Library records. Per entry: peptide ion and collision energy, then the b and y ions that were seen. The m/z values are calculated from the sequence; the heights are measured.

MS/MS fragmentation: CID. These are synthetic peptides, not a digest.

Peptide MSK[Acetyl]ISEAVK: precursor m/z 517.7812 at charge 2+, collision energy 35
147.113; 2 [y(1)]
219.080; 12 [b(2)]
246.181; 6 [y(2)]
317.218; 11 [y(3)]
359.676; 2 [b(6)²⁺]
389.185; 56 [b(3)]
395.194; 1 [b(7)²⁺]
408.745; 62 [y(7)²⁺]
444.728; 2 [b(8)²⁺]
446.261; 13 [y(4)]
452.261; 38 [y(8)²⁺]
502.269; 35 [b(4)]
533.293; 75 [y(5)]
589.301; 4 [b(5)]
646.377; 100 [y(6)]
718.344; 6 [b(6)]
789.381; 5 [b(7)]
816.483; 53 [y(7)]
888.450; 29 [b(8)]
903.515; 42 [y(8)]

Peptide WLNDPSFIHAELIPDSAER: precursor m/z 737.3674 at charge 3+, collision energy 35
300.171; 7 [b(2)]
337.659; 5 [y(6)²⁺]
414.214; 2 [b(3)]
462.231; 5 [y(4)]
529.241; 8 [b(4)]
577.258; 2 [y(5)]
619.312; 4 [y(11)²⁺]
655.812; 3 [b(11)²⁺]
674.310; 37 [y(6)]
675.854; 15 [y(12)²⁺]
712.354; 7 [b(12)²⁺]
713.325; 2 [b(6)]
768.896; 10 [b(13)²⁺]
787.394; 5 [y(7)]
792.904; 2 [y(14)²⁺]
841.431; 58 [y(15)²⁺]
898.944; 16 [y(16)²⁺]
900.479; 9 [y(8)]
955.966; 100 [y(17)²⁺]
1012.508; 9 [y(18)²⁺]
1018.492; 1 [b(18)²⁺]
1029.521; 2 [y(9)]
1100.558; 2 [y(10)]
1237.617; 3 [y(11)]

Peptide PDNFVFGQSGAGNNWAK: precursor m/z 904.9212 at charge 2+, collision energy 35
327.130; 10 [b(3)]
404.229; 3 [y(3)]
474.198; 15 [b(4)]
516.747; 2 [y(10)²⁺]
518.272; 7 [y(4)]
545.257; 12 [y(11)²⁺]
573.267; 20 [b(5)]
618.791; 2 [y(12)²⁺]
632.315; 8 [y(5)]
689.337; 26 [y(6)]
720.335; 20 [b(6)]
760.374; 16 [y(7)]
777.357; 6 [b(7)]
798.881; 6 [y(15)²⁺]
817.395; 33 [y(8)]
856.395; 5 [y(16)²⁺]
992.447; 10 [b(9)]
1032.486; 10 [y(10)]
1049.469; 5 [b(10)]
1089.507; 73 [y(11)]
1120.506; 11 [b(11)]
1177.527; 9 [b(12)]
1236.576; 100 [y(12)]
1291.570; 4 [b(13)]
1335.644; 23 [y(13)]
1405.613; 6 [b(14)]
1482.712; 5 [y(14)]
1591.692; 3 [b(15)]
1662.729; 6 [b(16)]

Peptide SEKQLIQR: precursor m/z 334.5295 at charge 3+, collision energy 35
152.092; 1 [y(2)²⁺]
175.119; 2 [y(1)]
208.634; 9 [y(3)²⁺]
217.082; 12 [b(2)]
237.121; 2 [b(4)²⁺]
265.176; 5 [y(4)²⁺]
293.663; 12 [b(5)²⁺]
303.178; 100 [y(2)]
345.177; 2 [b(3)]
350.205; 23 [b(6)²⁺]
393.253; 45 [y(6)²⁺]
414.235; 1 [b(7)²⁺]
416.262; 27 [y(3)]
457.775; 5 [y(7)²⁺]
473.235; 7 [b(4)]
529.346; 3 [y(4)]
586.320; 30 [b(5)]

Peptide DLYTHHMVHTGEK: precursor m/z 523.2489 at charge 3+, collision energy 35
229.118; 9 [b(2)]
286.145; 2 [y(5)²⁺]
384.177; 2 [b(6)²⁺]
392.182; 2 [b(3)]
401.200; 3 [y(7)²⁺]
434.225; 3 [y(4)]
449.697; 5 [b(7)²⁺]
469.729; 8 [y(8)²⁺]
493.229; 2 [b(4)]
499.232; 7 [b(8)²⁺]
538.259; 12 [y(9)²⁺]
567.761; 2 [b(9)²⁺]
571.283; 7 [y(5)]
588.783; 38 [y(10)²⁺]
630.288; 2 [b(5)]
670.352; 100 [y(6)]
711.317; 9 [b(12)²⁺]
767.347; 4 [b(6)]
801.392; 3 [y(7)]
938.451; 3 [y(8)]

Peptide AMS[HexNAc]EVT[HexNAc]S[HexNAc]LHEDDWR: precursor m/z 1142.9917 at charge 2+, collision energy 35
361.198; 7 [y(2)]
476.225; 1 [y(3)]
591.252; 1 [y(4)]
720.295; 1 [y(5)]
857.354; 2 [y(6)]
1041.953; 100 [y(12)²⁺]
1315.546; 3 [b(7)]

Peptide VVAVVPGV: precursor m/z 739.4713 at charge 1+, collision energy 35
270.181; 18 [b(3)]
272.160; 8 [y(3)]
369.250; 68 [b(4)]
371.229; 8 [y(4)]
468.318; 100 [b(5)]
470.297; 2 [y(5)]
565.371; 3 [b(6)]
622.392; 5 [b(7)]

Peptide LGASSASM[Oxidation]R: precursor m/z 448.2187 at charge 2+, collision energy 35
171.113; 40 [b(2)]
175.119; 13 [y(1)]
240.615; 4 [y(4)²⁺]
242.150; 31 [b(3)]
284.131; 7 [y(5)²⁺]
322.154; 7 [y(2)]
327.647; 7 [y(6)²⁺]
329.182; 19 [b(4)]
363.166; 79 [y(7)²⁺]
391.677; 18 [y(8)²⁺]
409.186; 51 [y(3)]
416.214; 52 [b(5)]
480.223; 56 [y(4)]
487.251; 11 [b(6)]
567.255; 87 [y(5)]
574.283; 2 [b(7)]
654.288; 100 [y(6)]
721.319; 5 [b(8)]
725.325; 48 [y(7)]
782.346; 44 [y(8)]

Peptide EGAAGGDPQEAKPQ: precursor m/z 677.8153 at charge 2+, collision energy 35
244.129; 72 [y(2)]
258.108; 3 [b(3)]
329.146; 5 [b(4)]
372.224; 44 [y(3)]
386.167; 2 [b(5)]
399.211; 8 [y(7)²⁺]
443.188; 25 [b(6)]
485.235; 2 [y(9)²⁺]
513.746; 6 [y(10)²⁺]
549.265; 25 [y(11)²⁺]
558.215; 36 [b(7)]
572.304; 19 [y(5)]
584.783; 11 [y(12)²⁺]
604.781; 10 [b(13)²⁺]
613.294; 4 [y(13)²⁺]
655.268; 24 [b(8)]
700.362; 2 [y(6)]
783.327; 18 [b(9)]
797.415; 100 [y(7)]
912.369; 31 [b(10)]
969.464; 16 [y(9)]
983.406; 43 [b(11)]
1026.485; 35 [y(10)]
1097.522; 10 [y(11)]
1111.501; 89 [b(12)]
1208.554; 4 [b(13)]

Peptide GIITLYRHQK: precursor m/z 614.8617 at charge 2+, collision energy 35
275.171; 19 [y(2)]
284.197; 19 [b(3)]
385.245; 24 [b(4)]
409.250; 10 [b(7)²⁺]
412.230; 29 [y(3)]
422.743; 5 [y(6)²⁺]
473.267; 67 [y(7)²⁺]
477.780; 10 [b(8)²⁺]
498.329; 14 [b(5)]
529.809; 100 [y(8)²⁺]
541.809; 86 [b(9)²⁺]
568.331; 52 [y(4)]
586.351; 43 [y(9)²⁺]
661.392; 10 [b(6)]
731.395; 100 [y(5)]
817.493; 67 [b(7)]
844.479; 38 [y(6)]
945.526; 71 [y(7)]
954.552; 67 [b(8)]
1058.611; 10 [y(8)]
1082.611; 24 [b(9)]

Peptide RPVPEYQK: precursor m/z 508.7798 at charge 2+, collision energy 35
147.113; 5 [y(1)]
254.161; 14 [b(2)]
275.171; 9 [y(2)]
332.669; 2 [y(5)²⁺]
353.230; 46 [b(3)]
371.698; 14 [b(6)²⁺]
430.729; 4 [y(7)²⁺]
435.727; 14 [b(7)²⁺]
438.235; 50 [y(3)]
450.282; 11 [b(4)]
567.277; 3 [y(4)]
579.325; 100 [b(5)]
664.330; 27 [y(5)]
742.388; 54 [b(6)]
763.398; 5 [y(6)]
860.451; 19 [y(7)]
870.447; 74 [b(7)]

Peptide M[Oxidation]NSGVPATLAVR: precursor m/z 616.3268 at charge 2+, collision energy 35
262.086; 7 [b(2)]
274.187; 1 [y(2)]
345.224; 4 [y(3)]
349.118; 5 [b(3)]
364.227; 1 [y(7)²⁺]
406.139; 3 [b(4)]
458.309; 2 [y(4)]
505.208; 35 [b(5)]
559.356; 2 [y(5)]
727.446; 100 [y(7)]
826.515; 3 [y(8)]
883.536; 15 [y(9)]
887.429; 2 [b(9)]
958.466; 1 [b(10)]
970.568; 9 [y(10)]
1057.535; 2 [b(11)]

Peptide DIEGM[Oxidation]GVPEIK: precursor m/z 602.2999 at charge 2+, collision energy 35
229.118; 5 [b(2)]
260.197; 4 [y(2)]
358.161; 4 [b(3)]
389.239; 3 [y(3)]
415.182; 4 [b(4)]
423.723; 2 [y(8)²⁺]
486.292; 100 [y(4)]
488.244; 19 [y(9)²⁺]
544.786; 3 [y(10)²⁺]
562.218; 7 [b(5)]
585.361; 11 [y(5)]
619.239; 2 [b(6)]
642.382; 9 [y(6)]
718.308; 59 [b(7)]
789.417; 12 [y(7)]
815.360; 2 [b(8)]
846.439; 14 [y(8)]
944.403; 5 [b(9)]
975.482; 11 [y(9)]
1057.487; 10 [b(10)]

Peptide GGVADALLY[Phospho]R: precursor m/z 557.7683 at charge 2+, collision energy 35
175.119; 4 [y(1)]
214.119; 12 [b(3)]
285.156; 14 [b(4)]
358.181; 2 [y(5)²⁺]
400.183; 20 [b(5)]
415.694; 1 [y(6)²⁺]
418.149; 80 [y(2)]
451.213; 8 [y(7)²⁺]
471.220; 30 [b(6)]
500.747; 9 [y(8)²⁺]
529.258; 18 [y(9)²⁺]
531.233; 100 [y(3)]
584.304; 41 [b(7)]
644.317; 67 [y(4)]
697.388; 52 [b(8)]
715.354; 44 [y(5)]
830.381; 61 [y(6)]
901.418; 45 [y(7)]
940.418; 9 [b(9)]
1000.486; 2 [y(8)]